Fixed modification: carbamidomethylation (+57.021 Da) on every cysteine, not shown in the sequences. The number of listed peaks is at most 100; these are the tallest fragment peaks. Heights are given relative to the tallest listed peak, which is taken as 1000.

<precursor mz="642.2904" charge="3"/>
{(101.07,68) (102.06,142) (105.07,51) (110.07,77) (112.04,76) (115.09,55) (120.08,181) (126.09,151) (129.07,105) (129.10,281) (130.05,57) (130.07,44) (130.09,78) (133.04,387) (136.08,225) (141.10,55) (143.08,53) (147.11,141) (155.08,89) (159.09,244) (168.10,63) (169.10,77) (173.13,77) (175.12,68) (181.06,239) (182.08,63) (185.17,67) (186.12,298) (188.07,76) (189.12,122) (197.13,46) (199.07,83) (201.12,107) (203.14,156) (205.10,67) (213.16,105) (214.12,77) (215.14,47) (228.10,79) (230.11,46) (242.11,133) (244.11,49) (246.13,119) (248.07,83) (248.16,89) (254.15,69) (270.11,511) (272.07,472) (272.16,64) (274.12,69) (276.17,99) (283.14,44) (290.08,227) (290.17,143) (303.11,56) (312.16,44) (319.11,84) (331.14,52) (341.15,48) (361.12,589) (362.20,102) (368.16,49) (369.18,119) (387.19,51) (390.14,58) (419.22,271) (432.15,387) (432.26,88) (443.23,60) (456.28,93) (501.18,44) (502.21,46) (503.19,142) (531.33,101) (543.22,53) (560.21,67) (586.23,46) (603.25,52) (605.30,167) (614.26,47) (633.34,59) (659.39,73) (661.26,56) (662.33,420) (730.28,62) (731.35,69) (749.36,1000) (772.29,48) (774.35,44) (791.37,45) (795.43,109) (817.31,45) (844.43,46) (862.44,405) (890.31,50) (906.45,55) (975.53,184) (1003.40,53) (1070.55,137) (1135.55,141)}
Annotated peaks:
int. AG-CO	101.07
a(1)	102.06
int. AA-CO	115.09
int. AG	129.07
y(1)-H2O	129.10
b(1)	130.05
y(1)-NH3	130.09
imm. C(cam)	133.04
int. AA	143.08
y(1)	147.11
imm. W	159.09
int. IS-CO	173.13
int. IS	201.12
int. AAA	214.12
int. AGT	230.11
int. GW	244.11
int. CL-CO	246.13
y(2)	248.16
b(2)-H2O	272.07
int. CL	274.12
b(2)	290.08
int. CAA	303.11
int. SGW	331.14
b(3)	361.12
y(3)	362.20
y(4)	419.22
b(4)	432.15
b(5)	503.19
b(6)	560.21
y(5)	605.30
b(7)	661.26
y(6)	662.33
y(7)-H2O	731.35
y(7)	749.36
b(8)-H2O	772.29
y(8)-H2O	844.43
y(8)	862.44
y(9)	975.53
y(10)	1135.55
Interpretation: (+42.01)-SCAAAGTECLISGWGNTK (confidence 0.90)
PTMs: acetylation on the N-terminus; Elemental formula: C79H125N23O29S2; From protein: Trypsin (P00761); Protein positions: 116-133; Protein's organism: Sus scrofa; Neutral mass: 1923.849 Da; Order not fixed by the main ion series: none

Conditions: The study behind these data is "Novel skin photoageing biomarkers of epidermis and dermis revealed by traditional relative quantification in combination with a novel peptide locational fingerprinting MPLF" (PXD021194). Sample: Homo sapiens. Sample details: material: skin epidermis. Proteolysis was carried out with trypsin. Fragmentation by HCD; spectra measured on Q Exactive.